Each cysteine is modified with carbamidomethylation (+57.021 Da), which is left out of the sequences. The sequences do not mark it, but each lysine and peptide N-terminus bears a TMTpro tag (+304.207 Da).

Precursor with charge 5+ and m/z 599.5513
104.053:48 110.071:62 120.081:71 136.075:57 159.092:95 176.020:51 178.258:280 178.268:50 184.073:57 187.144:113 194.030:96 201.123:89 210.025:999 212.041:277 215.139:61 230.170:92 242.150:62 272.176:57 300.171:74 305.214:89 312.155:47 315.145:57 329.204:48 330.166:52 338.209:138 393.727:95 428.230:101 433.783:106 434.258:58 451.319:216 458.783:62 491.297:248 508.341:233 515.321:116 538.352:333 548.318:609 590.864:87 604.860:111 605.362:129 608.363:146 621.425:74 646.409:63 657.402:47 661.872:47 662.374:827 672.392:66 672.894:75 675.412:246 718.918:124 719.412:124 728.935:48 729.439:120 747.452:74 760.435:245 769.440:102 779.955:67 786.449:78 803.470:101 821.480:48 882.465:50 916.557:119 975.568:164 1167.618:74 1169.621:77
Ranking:
#1 EKDNIDITLQWLIQHSK, probability 99%
Modified residues: only the fixed ones; Chemical formula: C117[13C]21H224N28[15N]6O38; Theoretical neutral mass: 2992.7167 Da; Intensity explained: 61%; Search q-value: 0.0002; Neutral mass: 2992.720 Da; Order not fixed by the main ion series: none
Ions assigned: 110.071 [Imm-H], 159.092 [Imm-W], 187.144 [internal IT-CO], 215.139 [internal IT], 242.150 [internal LQ], 272.176 [internal WL-CO], 300.171 [internal WL], 305.214 [tag ion], 312.155 [internal DIT-H2O], 315.145 [internal QW], 329.204 [y3-H2O(2+)], 330.166 [internal DIT], 338.209 [y3(2+)], 393.727 [y4-NH3(2+)], 428.230 [internal LQW], 433.783 [b2(2+)], 434.258 [b1], 451.319 [y1], 458.783 [y5(2+)], 491.297 [b3(2+)], 515.321 [y6(2+)], 538.352 [y2], 548.318 [b4(2+)], 604.860 [b5(2+)], 605.362 [b5(2+) iso1], 608.363 [y7(2+)], 657.402 [y3-H2O], 662.374 [b6(2+)], 672.392 [y8(2+)], 672.894 [y8(2+) iso1], 675.412 [y3], 718.918 [b7(2+)], 728.935 [y9(2+)], 760.435 [b8-H2O(2+)], 769.440 [b8(2+)], 786.449 [y4-NH3], 803.470 [y4], 916.557 [y5]

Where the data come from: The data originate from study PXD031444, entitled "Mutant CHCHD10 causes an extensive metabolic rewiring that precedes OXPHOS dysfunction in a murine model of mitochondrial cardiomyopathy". The sample analysed here came from Mus musculus. The protease here was trypsin. Instrument and fragmentation method: Orbitrap Fusion Lumos, HCD.